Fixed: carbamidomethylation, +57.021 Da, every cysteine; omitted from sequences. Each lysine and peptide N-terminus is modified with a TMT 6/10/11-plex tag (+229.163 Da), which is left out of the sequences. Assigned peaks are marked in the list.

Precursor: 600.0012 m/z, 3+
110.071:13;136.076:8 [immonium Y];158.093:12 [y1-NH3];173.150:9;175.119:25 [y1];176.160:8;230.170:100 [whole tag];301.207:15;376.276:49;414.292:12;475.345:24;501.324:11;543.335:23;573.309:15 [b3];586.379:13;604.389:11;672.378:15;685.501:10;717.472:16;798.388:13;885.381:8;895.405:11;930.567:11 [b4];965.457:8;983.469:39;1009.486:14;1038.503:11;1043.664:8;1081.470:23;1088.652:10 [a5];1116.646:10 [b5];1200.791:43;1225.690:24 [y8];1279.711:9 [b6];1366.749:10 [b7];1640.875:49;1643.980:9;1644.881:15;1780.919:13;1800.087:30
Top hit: VEDKWYSLSGR - 0.99
Mods: only the fixed ones; Molecular formula: C76[13C]8H130N18[15N]2O23; Precursor mass error: -0.5 ppm; Share of listed intensity explained: 31%; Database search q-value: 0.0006; Precursor neutral mass: 1796.982 Da

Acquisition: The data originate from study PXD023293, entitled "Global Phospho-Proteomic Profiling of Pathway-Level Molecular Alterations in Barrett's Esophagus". The sample material stems from Homo sapiens. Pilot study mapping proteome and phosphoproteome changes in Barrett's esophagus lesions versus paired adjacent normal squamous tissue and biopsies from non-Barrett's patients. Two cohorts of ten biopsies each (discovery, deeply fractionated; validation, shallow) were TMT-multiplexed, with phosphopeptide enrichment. The proteins had been digested by trypsin. Spectrometer: Q Exactive HF-X. Fragment peaks have been charge-reduced to 1+ wherever their charge could be determined.